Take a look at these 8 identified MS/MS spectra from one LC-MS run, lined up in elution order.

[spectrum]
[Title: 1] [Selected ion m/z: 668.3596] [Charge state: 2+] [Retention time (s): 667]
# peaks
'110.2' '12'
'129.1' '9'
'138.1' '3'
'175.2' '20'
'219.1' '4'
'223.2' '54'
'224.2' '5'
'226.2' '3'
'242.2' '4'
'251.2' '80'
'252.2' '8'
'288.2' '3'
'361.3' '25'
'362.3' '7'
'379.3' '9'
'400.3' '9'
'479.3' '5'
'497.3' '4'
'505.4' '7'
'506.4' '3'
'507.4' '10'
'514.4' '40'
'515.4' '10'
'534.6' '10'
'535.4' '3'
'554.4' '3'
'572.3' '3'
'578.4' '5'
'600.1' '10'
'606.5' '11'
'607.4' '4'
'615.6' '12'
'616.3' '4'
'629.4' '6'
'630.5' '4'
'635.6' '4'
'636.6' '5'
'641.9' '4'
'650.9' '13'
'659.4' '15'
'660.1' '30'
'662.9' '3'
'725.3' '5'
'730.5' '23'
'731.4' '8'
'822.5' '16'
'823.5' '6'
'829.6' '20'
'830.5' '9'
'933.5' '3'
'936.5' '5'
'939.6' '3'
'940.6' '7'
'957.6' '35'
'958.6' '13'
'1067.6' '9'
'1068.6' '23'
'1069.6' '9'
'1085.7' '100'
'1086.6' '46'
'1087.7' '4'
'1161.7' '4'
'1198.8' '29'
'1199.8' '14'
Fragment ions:
ion	m/z
y1	175.2
y3	400.3
y4	514.4
y5	629.4
y6	730.5
y7	829.6
y8	957.6
y9	1085.7
y10	1198.8
y10^2	600.1
b2	251.2
b3	379.3
b4	507.4
b5	606.5
b7	822.5
b8	936.5
b10	1161.7
y4-NH3	497.3
y8-H2O	939.6
y8-NH3	940.6
y9-H2O	1067.6
y9-NH3	1068.6
y9-H2O^2	534.6
b3-H2O	361.3
a2	223.2
a5	578.4
precursor-H2O^2	659.4
y4+i	515.4
b5+i	607.4
y6+i	731.4
b7+i	823.5
y7+i	830.5
y8+i	958.6
y9-NH3+i	1069.6
y9+i	1086.6
y10+i	1199.8
Likeliest peptide: HLQQVTDNPKR
Certainty: 99%
Error: -0.6 ppm | From protein: Uncharacterized protein (A0A913YK56) | Protein's organism: Exaiptasia diaphana | Measured neutral mass: 1334.705 Da | Order taken from the database: P9-K10

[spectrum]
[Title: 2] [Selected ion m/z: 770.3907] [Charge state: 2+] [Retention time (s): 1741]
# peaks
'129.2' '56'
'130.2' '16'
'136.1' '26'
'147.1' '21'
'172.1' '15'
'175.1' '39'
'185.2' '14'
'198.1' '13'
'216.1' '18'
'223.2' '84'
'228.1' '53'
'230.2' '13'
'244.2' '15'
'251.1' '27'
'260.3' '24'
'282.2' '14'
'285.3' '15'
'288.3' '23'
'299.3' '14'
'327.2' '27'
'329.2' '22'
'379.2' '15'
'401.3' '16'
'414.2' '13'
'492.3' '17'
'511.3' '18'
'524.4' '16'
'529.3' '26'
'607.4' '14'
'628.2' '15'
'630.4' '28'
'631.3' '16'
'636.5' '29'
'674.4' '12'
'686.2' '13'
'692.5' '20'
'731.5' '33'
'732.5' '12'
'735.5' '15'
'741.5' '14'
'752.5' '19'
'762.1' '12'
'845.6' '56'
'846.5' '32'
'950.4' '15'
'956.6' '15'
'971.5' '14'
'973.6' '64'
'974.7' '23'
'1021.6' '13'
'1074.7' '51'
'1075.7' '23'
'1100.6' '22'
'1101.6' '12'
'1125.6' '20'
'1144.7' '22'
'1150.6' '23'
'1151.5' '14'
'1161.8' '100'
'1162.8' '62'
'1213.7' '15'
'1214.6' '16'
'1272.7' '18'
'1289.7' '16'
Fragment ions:
ion	m/z
y1	175.1
y2	288.3
y3	401.3
y4	529.3
y5	630.4
y6	731.5
y7	845.6
y8	973.6
y9	1074.7
y10	1161.8
y11	1289.7
b2	251.1
b3	379.2
y4-H2O	511.3
y11-NH3	1272.7
a2	223.2
imm(Y)	136.1
y6+i	732.5
y7+i	846.5
y8+i	974.7
y9+i	1075.7
y10+i	1162.8
Likeliest peptide: SYQSTQNTTQLLR
Certainty: 99%
Error: -1.3 ppm | From protein: Enhancer of mRNA-decapping protein 4 (A0A913YNN4) | Protein's organism: Exaiptasia diaphana | Measured neutral mass: 1538.767 Da | Order taken from the database: S1-Y2

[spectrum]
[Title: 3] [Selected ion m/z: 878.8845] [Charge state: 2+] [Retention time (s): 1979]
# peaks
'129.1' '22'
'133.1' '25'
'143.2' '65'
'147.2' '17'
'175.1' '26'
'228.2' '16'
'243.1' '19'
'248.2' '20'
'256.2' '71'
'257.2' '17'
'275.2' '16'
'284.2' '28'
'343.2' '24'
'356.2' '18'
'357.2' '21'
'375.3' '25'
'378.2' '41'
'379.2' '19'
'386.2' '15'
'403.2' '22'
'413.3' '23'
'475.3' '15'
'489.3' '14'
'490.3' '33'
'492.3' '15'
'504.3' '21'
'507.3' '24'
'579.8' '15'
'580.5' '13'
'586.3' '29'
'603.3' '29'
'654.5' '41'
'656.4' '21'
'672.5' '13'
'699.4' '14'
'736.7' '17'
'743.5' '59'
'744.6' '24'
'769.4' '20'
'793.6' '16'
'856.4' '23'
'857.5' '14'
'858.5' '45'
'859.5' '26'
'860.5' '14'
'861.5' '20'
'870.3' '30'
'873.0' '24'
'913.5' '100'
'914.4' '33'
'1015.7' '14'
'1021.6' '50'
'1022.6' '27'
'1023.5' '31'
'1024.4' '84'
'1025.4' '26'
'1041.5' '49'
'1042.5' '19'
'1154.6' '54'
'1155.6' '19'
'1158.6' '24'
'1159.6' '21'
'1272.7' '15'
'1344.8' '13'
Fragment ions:
ion	m/z
y1	147.2
y3	378.2
y4	507.3
y5	654.5
y6	769.4
y7	856.4
y8	913.5
y9	1041.5
y10	1154.6
b4	475.3
b5	603.3
y1-H2O	129.1
y4-H2O	489.3
y4-NH3	490.3
y9-NH3	1024.4
b3-H2O	343.2
b5-NH3	586.3
b6-NH3	699.4
precursor-H2O^2	870.3
y7+i	857.5
y8+i	914.4
y9-NH3+i	1025.4
y9+i	1042.5
y10+i	1155.6
Likeliest peptide: ISC[Carbamidomethyl]NQIQGSDFEC[Carbamidomethyl]AK
Certainty: 99%
Error: -0.7 ppm | From protein: Uncharacterized protein (A0A913YWX5) | Protein's organism: Exaiptasia diaphana | Measured neutral mass: 1755.754 Da | Order taken from the database: I1-N4, C13-A14

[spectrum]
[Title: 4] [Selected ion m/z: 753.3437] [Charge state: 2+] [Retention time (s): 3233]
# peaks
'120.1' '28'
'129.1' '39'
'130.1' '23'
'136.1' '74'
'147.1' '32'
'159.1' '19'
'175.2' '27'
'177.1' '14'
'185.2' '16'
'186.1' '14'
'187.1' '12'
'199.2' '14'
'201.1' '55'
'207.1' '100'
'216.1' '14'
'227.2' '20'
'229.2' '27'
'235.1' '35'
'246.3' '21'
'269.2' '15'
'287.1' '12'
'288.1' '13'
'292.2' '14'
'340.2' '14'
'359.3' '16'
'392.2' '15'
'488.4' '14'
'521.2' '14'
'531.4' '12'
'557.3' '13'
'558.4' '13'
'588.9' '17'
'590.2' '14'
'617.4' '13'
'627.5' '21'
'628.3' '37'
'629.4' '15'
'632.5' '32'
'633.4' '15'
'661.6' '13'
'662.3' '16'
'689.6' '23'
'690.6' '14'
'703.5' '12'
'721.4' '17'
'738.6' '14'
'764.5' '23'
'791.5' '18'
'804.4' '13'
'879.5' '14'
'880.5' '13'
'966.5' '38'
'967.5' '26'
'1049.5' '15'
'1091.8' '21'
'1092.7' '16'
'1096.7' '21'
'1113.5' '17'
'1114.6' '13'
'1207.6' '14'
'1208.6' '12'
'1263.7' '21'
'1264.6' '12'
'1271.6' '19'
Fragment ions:
ion	m/z
y1	147.1
y2	246.3
y3	359.3
y4	488.4
y5	617.4
y6	764.5
y7	879.5
y8	966.5
y9	1113.5
y9^2	557.3
y11	1271.6
b2	235.1
b3	292.2
y1-H2O	129.1
a2	207.1
imm(F)	120.1
y8+i	967.5
y9+i	1114.6
Likeliest peptide: SFGTM[Oxidation]SDFEELVK
Certainty: 99%
Error: -1.8 ppm | From protein: Glycosyl hydrolase family 13 catalytic domain-containing protein (A0A913XXK1) | Protein's organism: Exaiptasia diaphana | Measured neutral mass: 1504.673 Da | Order taken from the database: S1-F2

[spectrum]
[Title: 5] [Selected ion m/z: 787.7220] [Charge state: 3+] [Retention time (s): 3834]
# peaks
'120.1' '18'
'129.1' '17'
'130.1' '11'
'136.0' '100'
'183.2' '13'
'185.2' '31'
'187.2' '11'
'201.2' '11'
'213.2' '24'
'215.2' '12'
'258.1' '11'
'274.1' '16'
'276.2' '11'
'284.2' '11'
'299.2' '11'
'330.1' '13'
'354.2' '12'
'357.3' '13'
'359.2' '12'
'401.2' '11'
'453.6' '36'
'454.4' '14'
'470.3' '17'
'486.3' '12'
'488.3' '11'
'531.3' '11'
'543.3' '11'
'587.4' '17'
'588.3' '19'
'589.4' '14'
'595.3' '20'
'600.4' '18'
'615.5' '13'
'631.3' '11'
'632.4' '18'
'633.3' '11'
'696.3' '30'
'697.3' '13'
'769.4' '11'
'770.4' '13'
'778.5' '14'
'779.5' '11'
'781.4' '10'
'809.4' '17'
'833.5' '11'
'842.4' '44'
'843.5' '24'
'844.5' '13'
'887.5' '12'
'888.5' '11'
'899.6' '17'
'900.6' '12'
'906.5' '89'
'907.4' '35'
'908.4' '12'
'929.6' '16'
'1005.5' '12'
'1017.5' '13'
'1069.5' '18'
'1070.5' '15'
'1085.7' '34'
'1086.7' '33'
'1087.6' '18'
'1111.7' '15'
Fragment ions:
ion	m/z
y2	276.2
y5	595.3
y6	696.3
y7	809.4
y8	906.5
y8^2	453.6
y9	1069.5
b2	213.2
b4	401.2
b6	615.5
b16^2	833.5
y1-H2O	129.1
b8-H2O	769.4
b12-H2O	1111.7
a2	185.2
a6	587.4
a5 or b10^2	486.3
imm(Y)	136.0
y6+i	697.3
y8+i	907.4
y9+i	1070.5
Likeliest peptide: VLTSLTGDLAGTYYPLTGM[Oxidation]DEK
Certainty: 90%
Error: -0.7 ppm | From protein: Arginine kinase (A0A913WVJ4) | Protein's organism: Exaiptasia diaphana | Measured neutral mass: 2360.144 Da | Order taken from the database: V1-L2, T3-S4, L5-T6, G7-Y13, G18-D20, E21-K22

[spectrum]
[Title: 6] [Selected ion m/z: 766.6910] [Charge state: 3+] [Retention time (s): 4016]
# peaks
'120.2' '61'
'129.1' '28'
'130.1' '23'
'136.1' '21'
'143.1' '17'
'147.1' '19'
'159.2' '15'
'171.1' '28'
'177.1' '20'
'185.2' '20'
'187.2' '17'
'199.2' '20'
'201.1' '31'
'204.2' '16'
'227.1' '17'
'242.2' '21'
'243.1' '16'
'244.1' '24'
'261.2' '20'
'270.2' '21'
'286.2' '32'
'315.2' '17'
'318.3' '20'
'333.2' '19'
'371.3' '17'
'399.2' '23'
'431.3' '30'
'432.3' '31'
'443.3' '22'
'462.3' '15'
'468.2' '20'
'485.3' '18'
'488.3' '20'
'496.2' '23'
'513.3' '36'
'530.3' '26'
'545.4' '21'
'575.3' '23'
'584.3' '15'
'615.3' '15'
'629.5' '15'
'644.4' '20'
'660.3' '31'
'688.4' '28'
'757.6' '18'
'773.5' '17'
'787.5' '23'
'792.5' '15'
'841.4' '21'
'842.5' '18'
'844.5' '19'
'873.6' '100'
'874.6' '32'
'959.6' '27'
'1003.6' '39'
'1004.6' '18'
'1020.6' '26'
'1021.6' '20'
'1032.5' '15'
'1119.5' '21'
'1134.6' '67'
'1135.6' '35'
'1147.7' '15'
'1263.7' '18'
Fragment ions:
ion	m/z
y1	147.1
y2	204.2
y3	333.2
y4	432.3
y5	545.4
y6	644.4
y7	773.5
y8	844.5
y9	959.6
y10	1119.5
b2	199.2
b3	270.2
b4	399.2
b5	513.3
b6	584.3
b10	1032.5
y1-H2O	129.1
y2-NH3	187.2
y3-H2O	315.2
b5-NH3	496.2
a2	171.1
a3	242.2
a5	485.3
imm(F)	120.2
Likeliest peptide: VVAENAFGEDFC[Carbamidomethyl]DAEVIVEGK
Certainty: 99%
Error: -0.4 ppm | From protein: non-specific serine/threonine protein kinase (A0A913YCT5) | Protein's organism: Exaiptasia diaphana | Measured neutral mass: 2297.051 Da | Order taken from the database: F7-D10

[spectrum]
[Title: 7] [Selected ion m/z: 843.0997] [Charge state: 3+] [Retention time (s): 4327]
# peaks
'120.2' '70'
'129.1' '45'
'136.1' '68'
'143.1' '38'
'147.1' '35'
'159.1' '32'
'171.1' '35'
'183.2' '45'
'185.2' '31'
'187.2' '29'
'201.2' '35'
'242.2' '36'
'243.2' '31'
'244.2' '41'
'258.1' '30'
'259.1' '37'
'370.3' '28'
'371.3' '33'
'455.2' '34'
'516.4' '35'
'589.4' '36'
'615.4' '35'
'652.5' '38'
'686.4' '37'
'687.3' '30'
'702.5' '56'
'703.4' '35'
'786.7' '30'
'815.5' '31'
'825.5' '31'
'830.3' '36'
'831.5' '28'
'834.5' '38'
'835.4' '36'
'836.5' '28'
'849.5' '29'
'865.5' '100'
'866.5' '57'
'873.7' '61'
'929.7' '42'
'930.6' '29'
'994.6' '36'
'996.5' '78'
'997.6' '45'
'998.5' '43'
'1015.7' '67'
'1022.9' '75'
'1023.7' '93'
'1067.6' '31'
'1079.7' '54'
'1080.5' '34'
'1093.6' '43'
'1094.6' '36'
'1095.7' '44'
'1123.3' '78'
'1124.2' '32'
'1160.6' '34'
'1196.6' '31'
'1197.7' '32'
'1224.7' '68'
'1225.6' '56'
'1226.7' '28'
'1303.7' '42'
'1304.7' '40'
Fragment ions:
ion	m/z
y1	147.1
y4	516.4
y5	615.4
y6	686.4
y7	849.5
y9	1093.6
y11	1303.7
y11^2	652.5
b5	589.4
b6	702.5
b7	865.5
b8	996.5
b9	1095.7
b10	1224.7
y3-H2O	370.3
a1 or y1-H2O	129.1
imm(F)	120.2
imm(Y)	136.1
b7+i	866.5
b8+i	997.6
y9+i	1094.6
b10+i	1225.6
y11+i	1304.7
Likeliest peptide: RGFEVLYMVEPIDEYAVQQLK
Certainty: 99%
Error: -2.2 ppm | From protein: Histidine kinase/HSP90-like ATPase domain-containing protein (A0A913WZW4) | Protein's organism: Exaiptasia diaphana | Measured neutral mass: 2526.277 Da | Order taken from the database: R1-V5, P11-I12, D13-E14, Q18-L20

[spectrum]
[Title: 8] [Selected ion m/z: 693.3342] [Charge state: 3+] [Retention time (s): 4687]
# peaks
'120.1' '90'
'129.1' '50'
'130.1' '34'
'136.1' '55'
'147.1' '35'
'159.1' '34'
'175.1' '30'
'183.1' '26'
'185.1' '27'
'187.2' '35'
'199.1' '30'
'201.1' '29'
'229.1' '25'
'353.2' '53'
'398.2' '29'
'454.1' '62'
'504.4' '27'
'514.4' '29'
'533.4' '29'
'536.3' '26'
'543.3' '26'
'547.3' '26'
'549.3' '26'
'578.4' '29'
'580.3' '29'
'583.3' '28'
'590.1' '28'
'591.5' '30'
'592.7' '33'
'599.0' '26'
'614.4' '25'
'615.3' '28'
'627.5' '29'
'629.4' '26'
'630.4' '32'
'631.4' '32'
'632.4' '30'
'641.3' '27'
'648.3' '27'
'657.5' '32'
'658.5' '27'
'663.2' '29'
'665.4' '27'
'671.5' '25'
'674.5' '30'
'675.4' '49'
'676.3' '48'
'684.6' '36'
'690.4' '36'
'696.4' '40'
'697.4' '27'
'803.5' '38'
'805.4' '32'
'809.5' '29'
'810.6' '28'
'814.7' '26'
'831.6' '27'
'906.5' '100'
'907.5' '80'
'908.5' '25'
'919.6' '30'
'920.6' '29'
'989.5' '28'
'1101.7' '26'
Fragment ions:
ion	m/z
y1	175.1
y4	536.3
y5	696.4
y6	809.5
y7	906.5
y14^2	831.6
b2	187.2
a2	159.1
a6	583.3
imm(F)	120.1
Likeliest peptide: ADDDPPFSVEVPLC[Carbamidomethyl]TIFR
Certainty: 90%
Error: -0.9 ppm | From protein: phosphatidylinositol-3,5-bisphosphate 3-phosphatase (A0A913Y6S5) | Protein's organism: Exaiptasia diaphana | Measured neutral mass: 2076.981 Da | Order taken from the database: A1-D2, P5-V11, T15-F17

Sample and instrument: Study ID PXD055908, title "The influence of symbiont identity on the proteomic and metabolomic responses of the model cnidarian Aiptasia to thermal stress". The biological material was derived from Exaiptasia diaphana. Sample conditions: material: host tissue fraction (symbionts removed). Proteins were subjected to digestion with trypsin. Fragment spectra were generated by HCD and measured on Orbitrap Fusion Lumos. Fragment m/z values are accurate only to about 0.5.